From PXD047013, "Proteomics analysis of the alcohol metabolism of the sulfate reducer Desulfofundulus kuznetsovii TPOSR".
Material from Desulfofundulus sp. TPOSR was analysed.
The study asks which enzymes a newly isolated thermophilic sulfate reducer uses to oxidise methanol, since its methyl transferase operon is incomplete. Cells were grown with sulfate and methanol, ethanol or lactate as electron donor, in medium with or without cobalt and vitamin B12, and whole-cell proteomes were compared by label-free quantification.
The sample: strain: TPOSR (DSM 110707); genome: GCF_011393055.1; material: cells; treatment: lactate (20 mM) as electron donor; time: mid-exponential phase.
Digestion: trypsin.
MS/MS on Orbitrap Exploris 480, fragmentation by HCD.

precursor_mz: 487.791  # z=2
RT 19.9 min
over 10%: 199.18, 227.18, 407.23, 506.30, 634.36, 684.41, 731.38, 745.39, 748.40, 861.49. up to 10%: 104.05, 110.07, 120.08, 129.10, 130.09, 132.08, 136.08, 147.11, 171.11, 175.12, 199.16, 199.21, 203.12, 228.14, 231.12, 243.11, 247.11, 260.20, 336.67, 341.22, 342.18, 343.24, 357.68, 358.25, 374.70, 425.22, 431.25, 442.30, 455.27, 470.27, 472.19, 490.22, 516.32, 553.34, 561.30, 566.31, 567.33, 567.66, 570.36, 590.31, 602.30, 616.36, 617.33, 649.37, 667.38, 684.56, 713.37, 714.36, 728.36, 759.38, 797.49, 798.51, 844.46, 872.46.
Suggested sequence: LINQVM(ox)LK
Confidence in the match: secure, 99%
Alternatives: none in contention
Mods: oxidation on M6; Calculated monoisotopic mass: 973.5630 Da; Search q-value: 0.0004; Observed mass: 973.567 Da; Residues whose order the peaks leave open: none
Ions assigned:
- 104.05: M immonium
- 129.10: y1-H2O
- 130.09: y1-NH3
- 147.11: y1
- 199.18: a2
- 227.18: b2
- 228.14: int(IN)
- 243.11: int(NQ)
- 247.11: int(VM(ox))
- 260.20: y2
- 341.22: b3
- 342.18: int(NQV)
- 343.24: y3-CH4SO
- 374.70: y6++
- 407.23: y3
- 442.30: y4-CH4SO
- 506.30: y4
- 570.36: y5-CH4SO
- 617.33: y5-NH3
- 634.36: y5
- 684.41: y6-CH4SO
- 731.38: y6-NH3
- 748.40: y6
- 797.49: y7-CH4SO
- 844.46: y7-NH3
- 861.49: y7